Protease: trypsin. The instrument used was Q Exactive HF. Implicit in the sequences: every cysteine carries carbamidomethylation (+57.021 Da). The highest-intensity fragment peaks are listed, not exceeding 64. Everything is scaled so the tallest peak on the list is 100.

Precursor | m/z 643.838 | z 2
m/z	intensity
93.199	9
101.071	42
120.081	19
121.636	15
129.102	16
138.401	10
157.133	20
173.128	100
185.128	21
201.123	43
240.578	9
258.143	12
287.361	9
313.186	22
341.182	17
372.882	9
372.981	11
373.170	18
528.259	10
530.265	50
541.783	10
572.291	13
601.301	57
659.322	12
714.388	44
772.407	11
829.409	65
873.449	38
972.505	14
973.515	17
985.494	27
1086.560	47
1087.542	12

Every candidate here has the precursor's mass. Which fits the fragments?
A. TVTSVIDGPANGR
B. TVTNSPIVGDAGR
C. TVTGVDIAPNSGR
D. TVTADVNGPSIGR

Answer: C
Matched b and y fragment ions: 3 for A, 3 for B, 7 for C and 3 for D.

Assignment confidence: near certain, 99%
Peak identities: {"int IA-CO": 157.133, "a2": 173.128, "int IA": 185.128, "b2": 201.123, "int VTG": 258.143, "b4-H2O": 341.182, "int TGVD": 373.170, "y5": 530.265, "y6": 601.301, "y7": 714.388, "y8": 829.409, "y10": 985.494, "y11": 1086.560}